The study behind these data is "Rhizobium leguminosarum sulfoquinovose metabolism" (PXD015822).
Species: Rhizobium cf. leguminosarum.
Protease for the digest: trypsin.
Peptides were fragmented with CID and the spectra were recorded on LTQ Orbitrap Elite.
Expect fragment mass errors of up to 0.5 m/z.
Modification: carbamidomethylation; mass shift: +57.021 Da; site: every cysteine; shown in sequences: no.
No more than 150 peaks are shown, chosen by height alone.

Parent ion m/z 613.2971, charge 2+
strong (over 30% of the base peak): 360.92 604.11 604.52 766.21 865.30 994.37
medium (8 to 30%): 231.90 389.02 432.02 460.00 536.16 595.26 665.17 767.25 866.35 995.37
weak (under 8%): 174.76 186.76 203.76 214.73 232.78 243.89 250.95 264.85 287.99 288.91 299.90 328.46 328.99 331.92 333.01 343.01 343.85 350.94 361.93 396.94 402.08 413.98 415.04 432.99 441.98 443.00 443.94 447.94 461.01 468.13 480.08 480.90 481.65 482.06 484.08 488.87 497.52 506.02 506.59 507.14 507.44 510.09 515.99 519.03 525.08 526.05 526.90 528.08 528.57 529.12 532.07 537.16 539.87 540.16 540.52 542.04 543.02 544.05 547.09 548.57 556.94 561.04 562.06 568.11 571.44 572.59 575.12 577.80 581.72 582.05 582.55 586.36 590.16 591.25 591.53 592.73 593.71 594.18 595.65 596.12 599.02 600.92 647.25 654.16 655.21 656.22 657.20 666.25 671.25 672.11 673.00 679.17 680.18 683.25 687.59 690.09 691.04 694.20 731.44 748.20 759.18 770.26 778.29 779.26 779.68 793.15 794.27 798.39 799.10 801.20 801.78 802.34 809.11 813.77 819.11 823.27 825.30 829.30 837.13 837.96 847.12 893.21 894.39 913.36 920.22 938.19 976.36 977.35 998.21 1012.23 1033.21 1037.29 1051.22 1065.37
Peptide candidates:
1. CAEVTEFTLR (99%)
Chemical formula: C52H84N14O18S
Matched intensity: 64%
Cleavages seen: 9 of 9
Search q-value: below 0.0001
Explained peaks: b2+ = 231.90, y2+ = 287.99, b3+ = 360.92, b3+ isotope = 361.93, y3+ = 389.02, a4+ = 432.02, b4-H2O+ = 441.98, b4+ = 460.00, b4+ isotope = 461.01, y4+ = 536.16, y4+ isotope = 537.16, b5-H2O+ = 543.02, b5-H2O+ isotope = 544.05, b5+ = 561.04, b5+ isotope = 562.06, precursor-H2O++ = 604.11, y5-H2O+ = 647.25, y5+ = 665.17, y5+ isotope = 666.25, b6-H2O+ = 672.11, b6-H2O+ isotope = 673.00, b6+ = 690.09, b6+ isotope = 691.04, y6-H2O+ = 748.20, y6+ = 766.21, y6+ isotope = 767.25, b7+ = 837.13, y7+ = 865.30, y7+ isotope = 866.35, b8-H2O+ = 920.22, b8+ = 938.19, y8-H2O+ = 976.36, y8+ = 994.37, y8+ isotope = 995.37, b9+ = 1051.22, y9+ = 1065.37